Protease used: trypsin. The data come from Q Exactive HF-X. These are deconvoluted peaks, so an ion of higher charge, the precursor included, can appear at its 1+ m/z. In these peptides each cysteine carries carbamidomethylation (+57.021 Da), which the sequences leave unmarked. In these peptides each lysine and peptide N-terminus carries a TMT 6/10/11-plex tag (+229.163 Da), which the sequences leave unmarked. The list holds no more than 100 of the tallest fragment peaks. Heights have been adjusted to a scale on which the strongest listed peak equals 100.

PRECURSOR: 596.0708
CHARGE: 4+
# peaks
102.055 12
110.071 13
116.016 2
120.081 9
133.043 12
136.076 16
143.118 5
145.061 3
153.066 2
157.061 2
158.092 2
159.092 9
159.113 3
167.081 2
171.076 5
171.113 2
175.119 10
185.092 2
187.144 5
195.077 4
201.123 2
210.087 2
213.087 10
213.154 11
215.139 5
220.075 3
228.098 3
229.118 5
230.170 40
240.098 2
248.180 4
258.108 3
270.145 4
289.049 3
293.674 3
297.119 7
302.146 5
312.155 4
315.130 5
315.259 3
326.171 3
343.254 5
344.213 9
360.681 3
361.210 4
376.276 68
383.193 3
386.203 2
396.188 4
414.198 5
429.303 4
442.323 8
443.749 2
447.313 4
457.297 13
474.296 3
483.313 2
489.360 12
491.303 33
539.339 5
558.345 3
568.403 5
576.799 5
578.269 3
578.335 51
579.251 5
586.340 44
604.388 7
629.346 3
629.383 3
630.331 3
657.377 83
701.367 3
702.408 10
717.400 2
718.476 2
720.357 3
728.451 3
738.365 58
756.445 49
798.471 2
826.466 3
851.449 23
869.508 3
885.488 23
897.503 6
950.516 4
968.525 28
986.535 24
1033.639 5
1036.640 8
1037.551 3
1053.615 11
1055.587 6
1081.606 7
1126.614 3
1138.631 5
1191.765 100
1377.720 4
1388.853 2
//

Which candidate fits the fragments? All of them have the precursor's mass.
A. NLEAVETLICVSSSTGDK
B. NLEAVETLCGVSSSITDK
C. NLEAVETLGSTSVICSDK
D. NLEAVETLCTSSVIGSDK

It is C, NLEAVETLGSTSVICSDK. How many b and y ions does each candidate match? 9 for A, 9 for B, 14 for C and 10 for D.

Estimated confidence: high, 99%
Peak labels:
102.055 → imm(E)
133.043 → imm(C(cam))
143.118 → int(AV-CO)
145.061 → int(GS)
171.113 → int(AV)
187.144 → int(TL-CO)
201.123 → int(VE-CO)
215.139 → int(TL)
229.118 → int(VE)
230.170 → intact tag
344.213 → b1
360.681 → y4-H2O^2+
376.276 → y1
429.303 → a2
457.297 → b2
491.303 → y2
558.345 → a3
578.335 → y3
586.340 → b3
629.383 → a4
657.377 → b4
720.357 → y4-H2O
728.451 → a5
738.365 → y4
756.445 → b5
851.449 → y5
885.488 → b6
950.516 → y6
968.525 → b7-H2O
986.535 → b7
1037.551 → y7
1081.606 → b8-H2O
1138.631 → b9-H2O
1377.720 → y11-H2O